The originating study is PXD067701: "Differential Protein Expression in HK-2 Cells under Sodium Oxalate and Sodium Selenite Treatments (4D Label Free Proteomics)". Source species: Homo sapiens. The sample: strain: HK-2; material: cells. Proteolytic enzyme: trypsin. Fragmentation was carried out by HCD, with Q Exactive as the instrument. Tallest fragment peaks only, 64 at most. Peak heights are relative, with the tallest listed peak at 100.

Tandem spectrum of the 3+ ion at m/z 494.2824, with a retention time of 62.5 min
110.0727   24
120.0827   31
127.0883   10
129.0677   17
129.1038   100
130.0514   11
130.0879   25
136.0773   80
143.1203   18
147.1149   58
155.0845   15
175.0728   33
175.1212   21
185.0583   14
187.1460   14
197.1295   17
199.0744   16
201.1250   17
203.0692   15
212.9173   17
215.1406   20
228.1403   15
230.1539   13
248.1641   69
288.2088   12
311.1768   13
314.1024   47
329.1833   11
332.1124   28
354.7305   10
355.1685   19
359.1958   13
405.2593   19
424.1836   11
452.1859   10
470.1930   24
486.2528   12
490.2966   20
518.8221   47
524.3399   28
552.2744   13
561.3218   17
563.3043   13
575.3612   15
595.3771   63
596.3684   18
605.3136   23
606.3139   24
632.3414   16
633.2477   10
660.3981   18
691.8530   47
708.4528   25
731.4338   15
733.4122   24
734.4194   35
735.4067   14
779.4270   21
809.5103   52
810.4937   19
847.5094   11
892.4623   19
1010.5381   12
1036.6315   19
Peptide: DSEIGGITIAHVIR 0.99
Modified residues: none
Precursor mass error: +14.0 ppm
Bonds covered: 10 of 13
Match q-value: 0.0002
From protein: Signal transducer and activator of transcription 6 (STAT6, P42226)
Location: 565-578
Protein's organism: Homo sapiens
Precursor neutral mass: 1479.825 Da
Peptide ends: one end was not made by the enzyme
Labelled peaks: 110.07: Imm-H, 175.07: a2, 175.12: y1, 185.06: b2-H2O, 203.07: b2, 288.21: y2, 314.10: b3-H2O, 329.18: GGIT internal, 332.11: b3, 354.73: y6²⁺, 405.26: y7²⁺, 490.30: y9²⁺, 518.82: y10²⁺, 524.34: y4, 575.36: y11²⁺, 595.38: y5, 708.45: y6, 809.51: y7, 1036.63: y10